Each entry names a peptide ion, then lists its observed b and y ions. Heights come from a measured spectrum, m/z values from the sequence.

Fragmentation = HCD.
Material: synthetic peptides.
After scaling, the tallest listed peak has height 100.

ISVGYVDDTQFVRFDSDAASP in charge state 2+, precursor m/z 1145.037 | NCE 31
201.123/14 <b2>
357.213/12 <b4>
520.277/9 <b5>
619.345/6 <b6>
734.372/6 <b7>
849.399/5 <b8>
950.447/3 <b9>
965.432/100 <y9>
1008.471/3 <b18^2+>
1064.501/51 <y10>
1211.569/66 <y11>
1339.628/24 <y12>
1440.675/24 <y13>
1555.702/18 <y14>
1670.729/36 <y15>
1769.798/14 <y16>
1989.882/3 <y18>

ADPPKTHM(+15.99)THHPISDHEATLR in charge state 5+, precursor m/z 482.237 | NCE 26
175.119/11 <y1>
187.071/87 <b2>
288.203/7 <y2>
295.169/1 <y5^2+>
363.698/27 <y6^2+>
374.193/8 <b7^2+>
380.200/73 <y10^3+>
389.251/25 <y3>
423.865/3 <b11^3+>
425.886/24 <y11^3+>
460.288/65 <y4>
464.728/27 <y8^2+>
471.573/3 <y12^3+>
505.255/8 <y13^3+>
521.270/11 <y9^2+>
554.267/12 <y14^3+>
569.796/100 <y10^2+>
589.330/47 <y5>
599.953/5 <y15^3+>
606.950/1 <b16^3+>
633.636/25 <y16^3+>
635.293/1 <b11^2+>
638.326/16 <y11^2+>
676.334/17 <y17^3+>
708.685/47 <y18^3+>
726.389/7 <y6>
830.897/3 <y14^2+>
841.416/3 <y7>
928.448/11 <y8>
1041.532/3 <y9>
1138.585/5 <y10>

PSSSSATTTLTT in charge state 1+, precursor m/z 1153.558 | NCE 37
185.092/100 <b2>
221.113/8 <y2>
272.124/52 <b3>
334.197/2 <y3>
359.156/45 <b4>
446.188/26 <b5>
517.225/45 <b6>
618.273/33 <b7>
719.321/10 <b8>
820.368/4 <b9>
933.452/1 <b10>

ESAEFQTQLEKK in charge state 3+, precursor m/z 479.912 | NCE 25
147.113/3 <y1>
217.082/1 <b2>
275.208/7 <y2>
373.724/9 <y6^2+>
404.250/2 <y3>
437.753/15 <y7^2+>
511.287/100 <y8^2+>
517.334/5 <y4>
575.809/50 <y9^2+>
611.327/47 <y10^2+>
645.393/3 <y5>
654.843/11 <y11^2+>
746.441/11 <y6>
874.499/3 <y7>
1021.568/2 <y8>

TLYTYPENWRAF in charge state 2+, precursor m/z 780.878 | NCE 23
215.139/18 <b2>
237.123/2 <y2>
378.202/11 <b3>
393.224/3 <y3>
460.225/4 <y7^2+>
479.250/13 <b4>
541.756/8 <y8^2+>
579.304/4 <y4>
642.313/9 <b5>
662.820/1 <b10^2+>
673.812/25 <y10^2+>
693.347/2 <y5>
698.338/2 <b11^2+>
822.389/2 <y6>
919.442/100 <y7>
1082.505/22 <y8>
1183.553/23 <y9>
1346.616/15 <y10>

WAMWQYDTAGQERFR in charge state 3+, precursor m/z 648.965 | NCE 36
175.119/19 <y1>
239.648/2 <y3^2+>
258.124/54 <b2>
322.187/11 <y2>
389.164/11 <b3>
396.709/2 <y6^2+>
432.228/6 <y7^2+>
478.288/8 <y3>
482.752/100 <y8^2+>
540.265/8 <y9^2+>
575.244/2 <b4>
621.797/42 <y10^2+>
685.826/34 <y11^2+>
778.866/57 <y12^2+>
792.411/3 <y6>
844.386/44 <y13^2+>
879.904/38 <y14^2+>
964.496/11 <y8>
1079.523/3 <y9>
1242.586/6 <y10>

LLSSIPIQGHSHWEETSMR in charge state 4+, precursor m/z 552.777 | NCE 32
175.119/5 <y1>
227.175/19 <b2>
314.207/2 <b3>
393.191/2 <y3>
401.239/1 <b4>
469.705/1 <y7^2+>
494.239/7 <y4>
514.324/2 <b5>
538.235/2 <y8^2+>
565.595/58 <y14^3+>
581.751/3 <y9^2+>
603.290/4 <y15^3+>
623.282/8 <y5>
650.280/5 <y10^2+>
678.791/15 <y11^2+>
742.820/18 <y12^2+>
752.324/9 <y6>
799.362/13 <y13^2+>
847.889/100 <y14^2+>
904.431/3 <y15^2+>
938.404/8 <y7>
947.947/1 <y16^2+>
991.463/1 <y17^2+>
1075.463/5 <y8>
1162.495/6 <y9>
1299.553/2 <y10>
1356.575/3 <y11>

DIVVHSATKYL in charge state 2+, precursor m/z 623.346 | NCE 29
132.102/5 <y1>
229.118/88 <b2>
295.165/99 <y2>
328.187/100 <b3>
410.222/36 <y7^2+>
423.260/15 <y3>
427.255/20 <b4>
459.756/32 <y8^2+>
476.267/12 <b9^2+>
509.290/48 <y9^2+>
524.308/10 <y4>
557.798/83 <b10^2+>
564.314/36 <b5>
565.832/12 <y10^2+>
595.345/14 <y5>
651.346/18 <b6>
682.377/34 <y6>
722.383/15 <b7>
819.436/69 <y7>
823.431/40 <b8>
918.504/34 <y8>
951.526/57 <b9>
1017.573/19 <y9>
1114.589/2 <b10>

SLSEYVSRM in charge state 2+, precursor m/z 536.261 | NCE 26
150.058/5 <y1>
201.123/32 <b2>
288.155/7 <b3>
306.159/3 <y2>
328.165/2 <y5^2+>
393.191/15 <y3>
417.198/4 <b4>
436.203/8 <y7^2+>
492.260/21 <y4>
492.745/1 <y8^2+>
580.261/2 <b5>
655.323/36 <y5>
784.366/18 <y6>
871.398/100 <y7>